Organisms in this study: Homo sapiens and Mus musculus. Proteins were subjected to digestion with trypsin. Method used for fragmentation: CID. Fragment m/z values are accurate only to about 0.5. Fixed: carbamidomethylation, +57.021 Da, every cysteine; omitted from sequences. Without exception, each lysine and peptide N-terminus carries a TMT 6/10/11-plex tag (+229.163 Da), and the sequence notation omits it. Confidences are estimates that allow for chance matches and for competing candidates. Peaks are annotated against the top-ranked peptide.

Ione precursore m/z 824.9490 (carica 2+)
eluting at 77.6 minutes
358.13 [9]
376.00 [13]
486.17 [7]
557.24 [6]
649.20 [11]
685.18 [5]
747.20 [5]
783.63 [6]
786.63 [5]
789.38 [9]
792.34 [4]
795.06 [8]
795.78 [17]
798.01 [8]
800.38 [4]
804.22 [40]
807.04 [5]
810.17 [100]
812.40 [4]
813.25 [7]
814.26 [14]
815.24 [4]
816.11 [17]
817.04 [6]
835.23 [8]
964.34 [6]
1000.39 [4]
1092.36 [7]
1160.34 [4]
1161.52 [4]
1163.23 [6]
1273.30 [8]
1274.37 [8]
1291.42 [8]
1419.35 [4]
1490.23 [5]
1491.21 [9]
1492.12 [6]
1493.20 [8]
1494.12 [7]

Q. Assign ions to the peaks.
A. b_1 358.13 | y_1 376.00 | b_2 486.17 | b_3 557.24 | y_3 649.20 | b_4 685.18 | b_5 814.26 | b_5 isotope 815.24 | y_4 835.23 | y_5 964.34 | b_6 1000.39 | y_6 1092.36 | b_7 1160.34 | y_7 1163.23 | b_8 1273.30 | y_8 1291.42

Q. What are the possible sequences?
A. QQAQEWCIK, probability 99%

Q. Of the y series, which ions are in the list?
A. y1, y3, y4, y5, y6, y7 and y8.